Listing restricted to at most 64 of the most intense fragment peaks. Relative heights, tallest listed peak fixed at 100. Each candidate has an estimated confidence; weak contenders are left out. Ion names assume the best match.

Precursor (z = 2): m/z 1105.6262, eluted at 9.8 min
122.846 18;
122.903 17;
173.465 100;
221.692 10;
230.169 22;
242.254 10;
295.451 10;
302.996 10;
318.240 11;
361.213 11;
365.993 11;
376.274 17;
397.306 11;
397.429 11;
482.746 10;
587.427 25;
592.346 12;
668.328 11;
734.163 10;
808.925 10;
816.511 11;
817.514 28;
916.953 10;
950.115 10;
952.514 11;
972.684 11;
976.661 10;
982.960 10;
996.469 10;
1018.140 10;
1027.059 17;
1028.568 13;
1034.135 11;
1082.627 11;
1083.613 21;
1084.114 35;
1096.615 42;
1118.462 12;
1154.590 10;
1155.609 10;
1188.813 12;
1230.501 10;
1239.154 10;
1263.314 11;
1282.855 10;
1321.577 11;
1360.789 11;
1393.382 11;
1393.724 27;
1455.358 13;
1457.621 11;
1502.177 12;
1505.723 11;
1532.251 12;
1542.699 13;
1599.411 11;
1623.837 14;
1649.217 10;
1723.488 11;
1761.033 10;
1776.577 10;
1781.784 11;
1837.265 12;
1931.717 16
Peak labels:
ion	m/z
y1	376.274
y3	592.346
y7	952.514
y9	1154.590
y12	1393.724
y14	1623.837
b1	587.427
b3	817.514
p-H2O++	1096.615
whole tag	230.169
Likeliest peptide: [+229.1629]-K[+229.1629]TEPAATTSATTSEK[+229.1629] - strong, 90%
Molecular formula: C86[13C]12H167N20[15N]3O33
Monoisotopic mass: 2209.2410 Da
Mass error: -1.4 ppm
Share of listed intensity explained: 22%
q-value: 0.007
Protein: SAP domain-containing protein (CTHT_0068190, G0SH02)
Organism: Chaetomium thermophilum

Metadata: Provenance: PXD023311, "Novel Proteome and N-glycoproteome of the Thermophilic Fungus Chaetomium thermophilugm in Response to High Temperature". The sample was prepared from Thermochaetoides thermophila. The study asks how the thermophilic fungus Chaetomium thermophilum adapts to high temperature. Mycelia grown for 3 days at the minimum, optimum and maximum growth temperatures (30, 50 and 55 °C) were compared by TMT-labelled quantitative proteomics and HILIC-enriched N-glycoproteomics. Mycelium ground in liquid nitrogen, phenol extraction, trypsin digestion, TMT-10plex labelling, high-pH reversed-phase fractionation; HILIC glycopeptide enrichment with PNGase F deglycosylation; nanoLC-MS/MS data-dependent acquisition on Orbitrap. Experimental condition: strain: CGMCC 3.17990; material: mycelium; medium: CCM medium; time: 3 days growth; temperature: 30, 50 and 55 °C mixed in one TMT set; fraction: 17. Proteins were cut into peptides with trypsin. Spectra were acquired by HCD fragmentation; the instrument was Q Exactive Plus.